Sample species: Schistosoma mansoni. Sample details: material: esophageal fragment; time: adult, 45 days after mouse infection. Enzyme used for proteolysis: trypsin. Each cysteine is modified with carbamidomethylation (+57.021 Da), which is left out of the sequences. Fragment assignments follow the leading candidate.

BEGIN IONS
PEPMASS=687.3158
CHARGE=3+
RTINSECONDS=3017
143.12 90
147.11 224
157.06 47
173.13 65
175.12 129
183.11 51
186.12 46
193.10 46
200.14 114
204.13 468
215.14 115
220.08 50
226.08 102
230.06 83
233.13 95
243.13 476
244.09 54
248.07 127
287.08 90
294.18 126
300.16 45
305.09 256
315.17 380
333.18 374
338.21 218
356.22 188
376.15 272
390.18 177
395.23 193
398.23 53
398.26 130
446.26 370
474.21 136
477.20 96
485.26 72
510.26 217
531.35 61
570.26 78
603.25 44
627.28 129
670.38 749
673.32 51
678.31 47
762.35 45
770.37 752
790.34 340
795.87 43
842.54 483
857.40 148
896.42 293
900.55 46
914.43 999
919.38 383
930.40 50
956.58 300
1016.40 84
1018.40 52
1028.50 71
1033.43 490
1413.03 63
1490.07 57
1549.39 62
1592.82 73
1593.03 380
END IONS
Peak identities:
mz,ion
914.43,y8
770.37,y6
1033.43,b8
919.38,b7
790.34,b6
896.42,y8-H2O
376.15,internal-PYD
147.11,y1
510.26,y4
395.23,y3
857.40,y7
627.28,b5
294.18,y2
477.20,internal-PYDT
1016.40,b8-NH3
570.26,b4
673.32,y5
762.35,a6
ID: KYYDGYENIGSPYDTFK (near certain, 99%)
Mods: none | Theoretical neutral mass: 2058.9211 Da | Matched intensity: 41% | Bonds covered: 13 of 16 | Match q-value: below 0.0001 | Observed mass: 2058.926 Da
Likely interfering peptide: CSGINPTIALTVK, 2+, precursor 687.38. Ions: b2 248.07, b3 305.09, y5 531.35, y8 842.54, y9 956.58